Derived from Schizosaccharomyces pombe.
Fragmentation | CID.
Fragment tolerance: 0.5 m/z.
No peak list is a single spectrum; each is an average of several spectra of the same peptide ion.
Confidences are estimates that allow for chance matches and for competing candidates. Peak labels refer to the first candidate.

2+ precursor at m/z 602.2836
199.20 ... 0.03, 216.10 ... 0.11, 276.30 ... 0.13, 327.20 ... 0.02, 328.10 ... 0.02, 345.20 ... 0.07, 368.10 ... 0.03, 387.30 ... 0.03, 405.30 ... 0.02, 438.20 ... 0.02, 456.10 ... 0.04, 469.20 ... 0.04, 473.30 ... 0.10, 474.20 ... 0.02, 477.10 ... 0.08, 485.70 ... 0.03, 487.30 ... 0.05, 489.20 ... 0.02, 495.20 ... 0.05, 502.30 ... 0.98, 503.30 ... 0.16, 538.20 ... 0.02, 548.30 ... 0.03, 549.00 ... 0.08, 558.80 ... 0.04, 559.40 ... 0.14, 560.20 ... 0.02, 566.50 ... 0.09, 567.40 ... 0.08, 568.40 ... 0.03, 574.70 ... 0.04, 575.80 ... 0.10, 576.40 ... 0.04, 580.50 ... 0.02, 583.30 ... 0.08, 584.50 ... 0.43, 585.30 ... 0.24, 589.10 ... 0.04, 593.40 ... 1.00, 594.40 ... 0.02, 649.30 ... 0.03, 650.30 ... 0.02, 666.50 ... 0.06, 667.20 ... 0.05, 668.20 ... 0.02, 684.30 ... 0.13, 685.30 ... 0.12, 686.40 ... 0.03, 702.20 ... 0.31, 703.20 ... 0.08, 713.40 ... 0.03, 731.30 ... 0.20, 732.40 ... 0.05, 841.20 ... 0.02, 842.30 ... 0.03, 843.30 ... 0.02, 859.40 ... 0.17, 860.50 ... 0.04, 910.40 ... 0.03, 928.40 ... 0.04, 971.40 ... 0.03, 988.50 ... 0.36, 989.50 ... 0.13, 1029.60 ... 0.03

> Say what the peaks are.
199.20	b2-NH3
216.10	b2
276.30	y2
327.20	b3-H2O
345.20	b3
387.30	y3-H2O
405.30	y3
456.10	b4-NH3
473.30	b4
474.20	b4 isotope
502.30	y4
503.30	y4 isotope
583.30	b5-H2O
593.40	parent-H2O++
684.30	b6-H2O
702.20	b6
703.20	b6 isotope
713.40	y6-H2O
731.30	y6
732.40	y6 isotope
859.40	y7
860.50	y7 isotope
910.40	b8-H2O
928.40	b8
971.40	y8-NH3
988.50	y8
989.50	y8 isotope
1029.60	b9

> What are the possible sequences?
1) SQEQQTPETR (prob. 99%)

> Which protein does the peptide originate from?
General negative regulator of transcription subunit 1 (not1, P87112), residues 3 to 12.